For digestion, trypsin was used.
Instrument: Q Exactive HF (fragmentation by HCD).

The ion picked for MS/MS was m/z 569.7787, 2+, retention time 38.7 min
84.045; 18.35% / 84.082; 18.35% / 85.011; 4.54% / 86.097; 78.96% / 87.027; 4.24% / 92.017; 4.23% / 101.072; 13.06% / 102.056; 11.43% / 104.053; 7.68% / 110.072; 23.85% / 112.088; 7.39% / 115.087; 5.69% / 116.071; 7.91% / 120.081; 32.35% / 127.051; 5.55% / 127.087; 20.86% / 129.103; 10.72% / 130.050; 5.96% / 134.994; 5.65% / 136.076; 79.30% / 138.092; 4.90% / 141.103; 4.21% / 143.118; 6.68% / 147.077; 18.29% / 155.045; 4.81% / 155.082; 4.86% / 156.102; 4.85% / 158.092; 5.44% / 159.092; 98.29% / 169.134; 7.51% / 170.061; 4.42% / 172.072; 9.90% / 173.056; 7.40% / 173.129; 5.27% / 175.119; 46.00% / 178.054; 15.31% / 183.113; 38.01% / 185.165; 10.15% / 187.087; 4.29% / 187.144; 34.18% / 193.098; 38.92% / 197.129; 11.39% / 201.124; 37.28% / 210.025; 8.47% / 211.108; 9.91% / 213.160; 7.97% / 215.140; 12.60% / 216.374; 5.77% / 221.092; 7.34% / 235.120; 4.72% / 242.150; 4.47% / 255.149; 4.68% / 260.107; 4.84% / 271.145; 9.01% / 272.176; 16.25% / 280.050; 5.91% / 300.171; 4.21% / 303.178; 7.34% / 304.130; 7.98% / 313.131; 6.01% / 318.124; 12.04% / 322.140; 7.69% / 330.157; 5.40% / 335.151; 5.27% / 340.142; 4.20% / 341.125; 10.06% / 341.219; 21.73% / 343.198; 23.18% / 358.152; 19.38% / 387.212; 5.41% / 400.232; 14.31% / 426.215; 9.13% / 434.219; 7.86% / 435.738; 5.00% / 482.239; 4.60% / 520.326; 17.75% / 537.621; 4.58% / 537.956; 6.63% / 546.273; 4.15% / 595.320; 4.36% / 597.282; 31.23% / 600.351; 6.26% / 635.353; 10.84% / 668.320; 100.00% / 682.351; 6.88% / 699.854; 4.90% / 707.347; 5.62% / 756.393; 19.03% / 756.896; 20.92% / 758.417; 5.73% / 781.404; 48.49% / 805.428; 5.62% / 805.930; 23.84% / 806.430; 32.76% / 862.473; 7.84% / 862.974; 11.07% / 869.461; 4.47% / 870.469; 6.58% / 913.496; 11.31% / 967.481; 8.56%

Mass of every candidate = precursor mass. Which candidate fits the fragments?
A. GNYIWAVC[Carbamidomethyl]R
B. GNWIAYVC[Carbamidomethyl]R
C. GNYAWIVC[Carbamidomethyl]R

B (GNWIAYVC[Carbamidomethyl]R).

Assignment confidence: 99%
Peaks accounted for:
86.097 → imm(L/I)
112.088 → imm(R-17)
136.076 → imm(Y)
155.045 → b2-17
158.092 → y1-17
159.092 → imm(W)
172.072 → b2
175.119 → y1
318.124 → y2-17
330.157 → a3
335.151 → y2
340.142 → b3-18
341.125 → b3-17
358.152 → b3
434.219 → y3
597.282 → y4
668.320 → y5
781.404 → y6
967.481 → y7